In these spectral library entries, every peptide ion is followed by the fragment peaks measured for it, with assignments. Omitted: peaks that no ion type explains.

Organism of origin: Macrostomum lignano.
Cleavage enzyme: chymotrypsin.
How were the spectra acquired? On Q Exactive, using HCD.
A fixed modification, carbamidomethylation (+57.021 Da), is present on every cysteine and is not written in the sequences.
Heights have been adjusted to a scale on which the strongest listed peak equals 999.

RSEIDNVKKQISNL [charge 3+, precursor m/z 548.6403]
101.071 (433) immonium Q
102.055 (494) immonium E
132.102 (999) y1
229.118 (336) y2-NH3
373.183 (506) b3
486.267 (396) b4
599.828 (407) b10^2
601.294 (913) b5
715.336 (675) b6
814.403 (392) b7
Posterior probability: 99%